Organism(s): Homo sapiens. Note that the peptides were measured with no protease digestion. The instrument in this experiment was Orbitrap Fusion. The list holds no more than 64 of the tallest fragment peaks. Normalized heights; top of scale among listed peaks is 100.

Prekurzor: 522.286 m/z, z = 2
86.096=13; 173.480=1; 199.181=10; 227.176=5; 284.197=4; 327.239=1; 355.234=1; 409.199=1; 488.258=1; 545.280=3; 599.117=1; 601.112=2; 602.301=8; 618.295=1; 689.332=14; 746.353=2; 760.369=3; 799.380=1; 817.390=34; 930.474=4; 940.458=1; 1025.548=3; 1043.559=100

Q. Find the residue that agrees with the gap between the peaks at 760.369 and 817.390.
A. Gap: 57.021 | Match: glycine (G) | Residue mass: 57.021

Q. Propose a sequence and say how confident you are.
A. LLGASGGGGGARA (prob. 0.99)

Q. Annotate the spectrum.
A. 1043.559 -> precursor, 817.390 -> y(11), 689.332 -> y(9), 86.096 -> imm. L/I, 199.181 -> a(2), 602.301 -> y(8), 227.176 -> b(2), 930.474 -> y(12), 284.197 -> b(3), 760.369 -> y(10), 545.280 -> y(7), 488.258 -> y(6), 355.234 -> b(4), 327.239 -> a(4), 799.380 -> y(11)-H2O, 409.199 -> y(11)^2

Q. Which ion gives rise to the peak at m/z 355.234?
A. What appears at m/z 355.234 is b(4), namely the first 4 residues (LLGA), charge 1+.